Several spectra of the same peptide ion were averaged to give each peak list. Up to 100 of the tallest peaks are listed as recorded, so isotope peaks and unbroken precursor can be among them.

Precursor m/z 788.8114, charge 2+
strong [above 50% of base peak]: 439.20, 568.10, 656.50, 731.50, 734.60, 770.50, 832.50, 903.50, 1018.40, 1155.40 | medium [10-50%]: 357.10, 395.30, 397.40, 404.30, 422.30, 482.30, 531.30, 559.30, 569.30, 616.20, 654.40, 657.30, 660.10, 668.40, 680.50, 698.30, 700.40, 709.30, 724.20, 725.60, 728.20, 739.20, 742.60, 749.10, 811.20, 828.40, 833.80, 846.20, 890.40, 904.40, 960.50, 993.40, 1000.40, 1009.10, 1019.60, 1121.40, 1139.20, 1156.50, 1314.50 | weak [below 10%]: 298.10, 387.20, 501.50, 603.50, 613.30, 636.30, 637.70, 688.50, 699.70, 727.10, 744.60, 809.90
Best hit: C(cam)TC(cam)HDATYEYTR
Estimated probability: 0.99
Modifications: carbamidomethylation on C1 and carbamidomethylation on C3
Calculated monoisotopic mass: 1575.6082 Da
Matched intensity: 41%
Bond coverage: 7 of 11
Protein match: Pyruvate carboxylase (pyr1, Q9UUE1)
Residues: 427-438
Taxon: Schizosaccharomyces pombe
Assignments: b3 or y3-NH3 = 422.30 | y3 = 439.20 | a4 = 531.30 | b4 = 559.30 | y4 = 568.10 | b6-H2O = 727.10 | y5 = 731.50 | y6 = 832.50 | b7 = 846.20 | y7 = 903.50 | y7 M+1 = 904.40 | y8 = 1018.40 | y8 M+1 = 1019.60 | y9 = 1155.40 | y9 M+1 = 1156.50

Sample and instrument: Taxon: Schizosaccharomyces pombe. Precursor fragmentation: CID. MS2 resolution: low (0.5 m/z tolerance).